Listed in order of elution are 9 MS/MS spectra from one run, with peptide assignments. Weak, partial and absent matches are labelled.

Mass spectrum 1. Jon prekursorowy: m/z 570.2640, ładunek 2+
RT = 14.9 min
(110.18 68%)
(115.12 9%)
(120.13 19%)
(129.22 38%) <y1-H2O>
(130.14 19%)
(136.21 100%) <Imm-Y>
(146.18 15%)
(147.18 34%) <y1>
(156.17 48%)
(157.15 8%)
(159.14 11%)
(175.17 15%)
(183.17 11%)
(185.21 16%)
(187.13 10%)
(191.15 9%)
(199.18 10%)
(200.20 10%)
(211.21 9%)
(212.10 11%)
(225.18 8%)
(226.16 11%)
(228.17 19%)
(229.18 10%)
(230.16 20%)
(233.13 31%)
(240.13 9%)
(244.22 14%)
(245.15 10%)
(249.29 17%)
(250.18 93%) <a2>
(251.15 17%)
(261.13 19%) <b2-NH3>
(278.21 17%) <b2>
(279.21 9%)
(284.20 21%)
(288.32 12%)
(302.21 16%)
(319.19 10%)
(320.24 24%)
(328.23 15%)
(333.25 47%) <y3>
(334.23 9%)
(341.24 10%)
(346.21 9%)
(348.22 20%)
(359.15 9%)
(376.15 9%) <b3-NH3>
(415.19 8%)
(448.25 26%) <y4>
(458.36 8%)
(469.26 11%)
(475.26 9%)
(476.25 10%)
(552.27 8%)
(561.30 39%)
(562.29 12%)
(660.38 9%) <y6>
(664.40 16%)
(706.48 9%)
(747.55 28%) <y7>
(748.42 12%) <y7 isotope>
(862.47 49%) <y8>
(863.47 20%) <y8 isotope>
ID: NYDSVLDGEK
Estimated probability: 99%
Neutral mass: 1138.513 Da | Peptide ends: one end was not made by the enzyme | Residues whose order the peaks leave open: N1-Y2, V5-L6, G8-E9

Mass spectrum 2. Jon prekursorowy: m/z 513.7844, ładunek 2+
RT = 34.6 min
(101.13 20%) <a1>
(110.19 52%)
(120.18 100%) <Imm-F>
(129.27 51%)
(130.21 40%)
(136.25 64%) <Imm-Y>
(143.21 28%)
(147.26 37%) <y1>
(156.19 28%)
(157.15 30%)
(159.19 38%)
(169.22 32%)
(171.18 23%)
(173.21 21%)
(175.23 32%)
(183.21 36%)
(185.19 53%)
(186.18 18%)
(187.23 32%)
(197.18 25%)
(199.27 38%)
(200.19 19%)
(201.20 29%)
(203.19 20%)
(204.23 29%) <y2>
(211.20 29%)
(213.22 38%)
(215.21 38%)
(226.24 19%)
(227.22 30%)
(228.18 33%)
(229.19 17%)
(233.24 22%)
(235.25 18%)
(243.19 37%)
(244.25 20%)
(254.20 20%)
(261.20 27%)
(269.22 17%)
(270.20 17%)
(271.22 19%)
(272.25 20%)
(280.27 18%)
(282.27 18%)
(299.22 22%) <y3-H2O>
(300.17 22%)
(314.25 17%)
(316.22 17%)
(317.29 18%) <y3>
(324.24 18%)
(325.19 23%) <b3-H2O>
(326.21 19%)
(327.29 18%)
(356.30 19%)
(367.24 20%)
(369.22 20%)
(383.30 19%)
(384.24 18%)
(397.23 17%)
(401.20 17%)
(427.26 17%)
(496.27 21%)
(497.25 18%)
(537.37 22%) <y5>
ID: QTLFGYLGK
Estimated probability: 95%
Neutral mass: 1025.554 Da | Peptide ends: one end was not made by the enzyme | Residues whose order the peaks leave open: Q1-F4, G5-Y6

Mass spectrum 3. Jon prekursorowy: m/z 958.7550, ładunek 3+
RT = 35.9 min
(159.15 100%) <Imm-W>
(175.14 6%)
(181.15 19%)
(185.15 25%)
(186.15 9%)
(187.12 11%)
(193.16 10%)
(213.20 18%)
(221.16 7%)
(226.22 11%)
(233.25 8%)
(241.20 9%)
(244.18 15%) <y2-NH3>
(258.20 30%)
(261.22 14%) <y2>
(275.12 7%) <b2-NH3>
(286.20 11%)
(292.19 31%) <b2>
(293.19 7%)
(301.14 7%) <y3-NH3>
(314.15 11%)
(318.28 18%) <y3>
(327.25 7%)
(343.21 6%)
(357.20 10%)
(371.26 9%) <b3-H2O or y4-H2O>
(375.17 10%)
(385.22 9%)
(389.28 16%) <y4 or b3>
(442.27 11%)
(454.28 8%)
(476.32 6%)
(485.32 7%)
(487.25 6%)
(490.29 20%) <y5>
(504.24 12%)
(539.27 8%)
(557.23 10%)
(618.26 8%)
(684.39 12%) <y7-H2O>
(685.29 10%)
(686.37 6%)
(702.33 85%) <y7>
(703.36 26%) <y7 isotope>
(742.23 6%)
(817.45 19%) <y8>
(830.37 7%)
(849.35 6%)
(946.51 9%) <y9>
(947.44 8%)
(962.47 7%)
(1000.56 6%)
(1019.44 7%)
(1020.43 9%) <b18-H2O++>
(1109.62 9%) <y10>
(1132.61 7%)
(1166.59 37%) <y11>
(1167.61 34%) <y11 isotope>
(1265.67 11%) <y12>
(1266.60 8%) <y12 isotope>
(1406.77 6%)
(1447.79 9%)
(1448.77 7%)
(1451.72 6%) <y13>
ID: YQPYNENTGADGIWVGYEDPDTAGNK
Estimated probability: 90%
Neutral mass: 2873.243 Da | Peptide ends: one end was not made by the enzyme | Residues whose order the peaks leave open: Y1-Q2, P3-I13, P20-D21, T22-A23, N25-K26

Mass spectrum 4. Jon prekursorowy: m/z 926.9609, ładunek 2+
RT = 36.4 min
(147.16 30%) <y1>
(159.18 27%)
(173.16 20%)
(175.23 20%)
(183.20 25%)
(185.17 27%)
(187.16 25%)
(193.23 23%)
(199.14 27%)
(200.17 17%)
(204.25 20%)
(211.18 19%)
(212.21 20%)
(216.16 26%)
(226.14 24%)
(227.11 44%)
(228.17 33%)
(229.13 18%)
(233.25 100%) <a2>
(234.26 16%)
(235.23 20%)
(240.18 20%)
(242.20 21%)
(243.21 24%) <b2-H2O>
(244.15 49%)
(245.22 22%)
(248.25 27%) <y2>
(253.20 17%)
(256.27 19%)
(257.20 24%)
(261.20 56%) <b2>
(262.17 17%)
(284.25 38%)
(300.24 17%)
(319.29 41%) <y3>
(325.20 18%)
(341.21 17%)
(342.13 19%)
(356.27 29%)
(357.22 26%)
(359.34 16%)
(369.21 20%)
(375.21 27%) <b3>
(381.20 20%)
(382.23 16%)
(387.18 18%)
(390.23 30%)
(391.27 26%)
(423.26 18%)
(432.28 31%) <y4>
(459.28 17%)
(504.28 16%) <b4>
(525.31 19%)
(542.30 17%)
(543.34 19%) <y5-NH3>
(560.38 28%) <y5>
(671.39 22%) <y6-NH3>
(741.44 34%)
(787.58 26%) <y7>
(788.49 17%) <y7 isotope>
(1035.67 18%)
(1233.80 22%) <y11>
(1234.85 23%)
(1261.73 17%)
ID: FLNEDGPEYVQQLATK at M+1
Estimated probability: 99%
Neutral mass: 1851.907 Da (M+1 peak) | Residues whose order the peaks leave open: F1-L2, G6-Y9, V10-Q11

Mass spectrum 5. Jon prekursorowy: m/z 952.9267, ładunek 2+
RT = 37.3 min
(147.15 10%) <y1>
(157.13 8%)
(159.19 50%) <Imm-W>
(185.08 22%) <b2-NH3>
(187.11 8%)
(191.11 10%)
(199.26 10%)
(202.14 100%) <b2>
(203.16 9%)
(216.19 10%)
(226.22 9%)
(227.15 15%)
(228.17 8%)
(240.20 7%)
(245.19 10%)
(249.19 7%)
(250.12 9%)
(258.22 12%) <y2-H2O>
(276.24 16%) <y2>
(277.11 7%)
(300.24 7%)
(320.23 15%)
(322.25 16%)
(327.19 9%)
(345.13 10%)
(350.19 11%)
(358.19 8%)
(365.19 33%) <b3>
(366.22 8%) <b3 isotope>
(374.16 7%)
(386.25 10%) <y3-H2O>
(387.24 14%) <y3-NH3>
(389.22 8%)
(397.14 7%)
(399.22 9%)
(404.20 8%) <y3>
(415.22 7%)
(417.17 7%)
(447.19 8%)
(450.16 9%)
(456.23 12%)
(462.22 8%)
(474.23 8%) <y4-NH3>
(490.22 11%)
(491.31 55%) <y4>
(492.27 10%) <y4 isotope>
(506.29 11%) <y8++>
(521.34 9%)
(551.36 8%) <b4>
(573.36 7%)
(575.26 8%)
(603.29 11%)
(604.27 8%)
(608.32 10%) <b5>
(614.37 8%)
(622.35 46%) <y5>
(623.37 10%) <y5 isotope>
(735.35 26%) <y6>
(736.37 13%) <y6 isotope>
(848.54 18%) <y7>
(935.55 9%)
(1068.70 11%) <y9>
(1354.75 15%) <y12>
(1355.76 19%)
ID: SNYWGNDGYILMSQEK
Estimated probability: 99%
Neutral mass: 1903.839 Da | Peptide ends: one end was not made by the enzyme | Residues whose order the peaks leave open: S1-N2, N6-D7

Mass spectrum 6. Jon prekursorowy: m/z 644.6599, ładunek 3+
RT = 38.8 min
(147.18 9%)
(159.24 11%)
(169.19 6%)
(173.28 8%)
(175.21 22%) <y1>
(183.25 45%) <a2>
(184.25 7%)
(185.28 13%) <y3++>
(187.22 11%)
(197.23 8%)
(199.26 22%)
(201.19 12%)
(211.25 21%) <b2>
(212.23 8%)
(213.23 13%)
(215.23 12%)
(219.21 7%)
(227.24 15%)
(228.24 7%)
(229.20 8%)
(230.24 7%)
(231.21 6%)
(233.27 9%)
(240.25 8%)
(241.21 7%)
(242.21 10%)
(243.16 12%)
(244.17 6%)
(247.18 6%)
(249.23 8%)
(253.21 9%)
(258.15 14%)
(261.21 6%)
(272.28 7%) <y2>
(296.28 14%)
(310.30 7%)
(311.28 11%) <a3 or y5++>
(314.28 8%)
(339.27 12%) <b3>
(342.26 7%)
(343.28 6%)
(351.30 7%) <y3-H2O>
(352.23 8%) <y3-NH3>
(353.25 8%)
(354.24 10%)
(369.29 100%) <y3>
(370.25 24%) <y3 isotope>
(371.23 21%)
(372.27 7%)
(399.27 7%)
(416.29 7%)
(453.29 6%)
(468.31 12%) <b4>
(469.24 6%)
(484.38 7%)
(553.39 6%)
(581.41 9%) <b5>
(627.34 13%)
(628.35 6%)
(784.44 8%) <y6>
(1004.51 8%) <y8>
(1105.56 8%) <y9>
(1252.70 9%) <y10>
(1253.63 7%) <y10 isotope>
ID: PLQELVFTGYYHDPPR
Estimated probability: 99%
Neutral mass: 1930.958 Da | Residues whose order the peaks leave open: P1-L2, G9-Y10, Y11-D13

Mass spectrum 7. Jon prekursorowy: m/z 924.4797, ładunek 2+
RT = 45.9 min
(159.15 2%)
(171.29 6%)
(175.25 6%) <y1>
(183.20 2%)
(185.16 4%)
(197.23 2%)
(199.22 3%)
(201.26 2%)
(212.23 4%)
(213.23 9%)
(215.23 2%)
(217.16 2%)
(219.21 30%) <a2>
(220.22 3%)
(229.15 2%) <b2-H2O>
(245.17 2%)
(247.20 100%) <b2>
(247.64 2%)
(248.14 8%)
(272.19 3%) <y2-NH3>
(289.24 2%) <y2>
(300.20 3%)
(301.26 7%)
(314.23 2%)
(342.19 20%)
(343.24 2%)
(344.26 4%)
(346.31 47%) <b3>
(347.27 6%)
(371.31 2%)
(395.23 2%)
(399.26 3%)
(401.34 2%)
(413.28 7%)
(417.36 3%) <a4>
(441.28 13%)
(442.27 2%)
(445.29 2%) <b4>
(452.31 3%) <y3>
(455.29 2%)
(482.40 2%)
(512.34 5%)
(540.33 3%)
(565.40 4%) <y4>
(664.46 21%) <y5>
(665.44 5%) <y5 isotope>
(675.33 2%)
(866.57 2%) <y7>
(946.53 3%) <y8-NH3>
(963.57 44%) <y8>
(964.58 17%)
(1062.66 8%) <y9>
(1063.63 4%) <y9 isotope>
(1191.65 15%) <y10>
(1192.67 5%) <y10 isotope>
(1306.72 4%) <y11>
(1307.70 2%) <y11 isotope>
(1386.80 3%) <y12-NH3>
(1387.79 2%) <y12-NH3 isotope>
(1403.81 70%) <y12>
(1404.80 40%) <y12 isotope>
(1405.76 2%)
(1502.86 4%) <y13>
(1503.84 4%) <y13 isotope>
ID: VFVVPDEVPSDVLYNR
Estimated probability: 99%
Neutral mass: 1846.945 Da | Peptide ends: one end was not made by the enzyme | Residues whose order the peaks leave open: V1-F2, S10-D11

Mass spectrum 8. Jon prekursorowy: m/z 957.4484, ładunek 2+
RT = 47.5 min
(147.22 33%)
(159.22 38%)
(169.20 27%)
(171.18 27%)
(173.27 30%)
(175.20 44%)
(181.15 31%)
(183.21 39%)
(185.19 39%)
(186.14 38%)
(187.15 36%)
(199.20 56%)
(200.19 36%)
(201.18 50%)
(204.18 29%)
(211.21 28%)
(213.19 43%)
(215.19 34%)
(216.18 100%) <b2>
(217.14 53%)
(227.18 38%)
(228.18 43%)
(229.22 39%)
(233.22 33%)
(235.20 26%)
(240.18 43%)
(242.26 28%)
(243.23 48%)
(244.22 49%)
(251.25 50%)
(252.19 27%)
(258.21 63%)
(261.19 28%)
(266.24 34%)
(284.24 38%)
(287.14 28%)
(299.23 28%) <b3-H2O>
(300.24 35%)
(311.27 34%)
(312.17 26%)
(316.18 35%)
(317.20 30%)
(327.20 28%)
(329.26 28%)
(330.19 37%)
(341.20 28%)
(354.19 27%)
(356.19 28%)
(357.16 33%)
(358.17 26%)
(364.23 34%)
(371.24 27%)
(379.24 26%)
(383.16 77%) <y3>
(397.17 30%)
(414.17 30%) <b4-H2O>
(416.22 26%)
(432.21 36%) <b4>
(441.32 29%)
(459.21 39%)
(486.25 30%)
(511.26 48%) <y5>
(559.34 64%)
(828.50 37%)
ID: SQTDLELEIENMGAHLN
Estimated probability: 50%
Neutral mass: 1912.882 Da

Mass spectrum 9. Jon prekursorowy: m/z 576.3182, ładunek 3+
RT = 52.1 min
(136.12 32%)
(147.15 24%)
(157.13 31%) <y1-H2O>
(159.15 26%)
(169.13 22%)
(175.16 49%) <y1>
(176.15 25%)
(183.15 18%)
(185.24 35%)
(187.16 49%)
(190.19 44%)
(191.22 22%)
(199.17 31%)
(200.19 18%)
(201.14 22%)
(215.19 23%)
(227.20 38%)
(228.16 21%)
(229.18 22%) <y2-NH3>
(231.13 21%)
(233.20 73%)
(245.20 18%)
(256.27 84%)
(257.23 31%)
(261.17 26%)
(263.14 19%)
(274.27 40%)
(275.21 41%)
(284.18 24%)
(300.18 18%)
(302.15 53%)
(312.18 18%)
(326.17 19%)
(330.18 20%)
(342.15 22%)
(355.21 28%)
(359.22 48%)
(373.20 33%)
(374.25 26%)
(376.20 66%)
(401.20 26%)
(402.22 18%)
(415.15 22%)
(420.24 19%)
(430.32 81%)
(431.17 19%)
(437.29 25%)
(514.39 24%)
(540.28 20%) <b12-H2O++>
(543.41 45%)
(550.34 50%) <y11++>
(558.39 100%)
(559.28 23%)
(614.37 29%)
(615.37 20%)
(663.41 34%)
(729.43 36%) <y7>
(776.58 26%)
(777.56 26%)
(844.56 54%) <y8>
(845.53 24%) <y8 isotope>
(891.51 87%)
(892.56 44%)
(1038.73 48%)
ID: TAAGIVDAALN[Deamidated]VAGQKAR
Estimated probability: 50%
Neutral mass: 1725.933 Da

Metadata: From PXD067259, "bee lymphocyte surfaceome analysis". Source species: Apis mellifera. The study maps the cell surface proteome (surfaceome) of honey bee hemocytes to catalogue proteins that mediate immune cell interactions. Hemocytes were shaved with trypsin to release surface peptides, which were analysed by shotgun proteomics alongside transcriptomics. Digestion: trypsin. Acquired on Orbitrap Exploris 240 with HCD. The fragment scans are low resolution (about ±0.5 m/z).